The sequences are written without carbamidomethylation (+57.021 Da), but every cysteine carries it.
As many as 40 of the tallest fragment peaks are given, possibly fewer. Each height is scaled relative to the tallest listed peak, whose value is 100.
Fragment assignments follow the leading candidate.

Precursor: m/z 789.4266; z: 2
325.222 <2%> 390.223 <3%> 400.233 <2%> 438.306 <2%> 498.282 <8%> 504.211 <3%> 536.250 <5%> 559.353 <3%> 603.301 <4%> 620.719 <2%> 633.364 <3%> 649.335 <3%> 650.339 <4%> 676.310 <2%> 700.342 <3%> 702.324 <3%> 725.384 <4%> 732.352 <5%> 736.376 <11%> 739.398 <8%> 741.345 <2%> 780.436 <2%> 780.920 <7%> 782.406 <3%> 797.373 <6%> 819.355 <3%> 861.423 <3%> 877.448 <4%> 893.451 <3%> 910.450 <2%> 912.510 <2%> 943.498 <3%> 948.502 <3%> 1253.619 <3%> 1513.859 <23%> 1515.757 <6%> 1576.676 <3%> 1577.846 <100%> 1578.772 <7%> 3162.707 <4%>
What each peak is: {"325.222": "b3", "438.306": "b4", "650.339": "y6", "725.384": "y13^2", "780.436": "p-H2O^2", "780.920": "p-NH3^2", "797.373": "y7", "910.450": "y8", "1253.619": "y11", "1577.846": "p"}
ID: KPVLETLM(ox)SEVTSK [0.90]
Mods: oxidation on M8
Molecular formula: C68H120N16O24S
Calculated mass: 1576.8382 Da
Mass error: +0.3 ppm
Matched intensity: 50%
Cleavages seen: 6 of 13
Protein: Dolichol-phosphate mannosyltransferase (dpm1, O14466)
Position in protein: 169-182
Organism: Schizosaccharomyces pombe
Precursor neutral mass: 1576.839 Da
Order taken from the database: P2-V3, E5-T6, S9-K14

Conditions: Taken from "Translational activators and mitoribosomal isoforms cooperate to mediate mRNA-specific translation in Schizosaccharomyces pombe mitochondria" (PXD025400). Taxon: Schizosaccharomyces pombe 927. Anti-cMyc immunoprecipitation from mitochondria (Mg2+), short SDS-PAGE migration, Coomassie staining, in-gel trypsin digestion; nanoElute C18 Aurora column 100 min gradient, timsTOF Pro PASEF DDA, m/z 100-1700. Sample conditions: material: mitochondria; extract: anti-cMyc immunoprecipitate. Digestion was done with trypsin. Run on timsTOF Pro.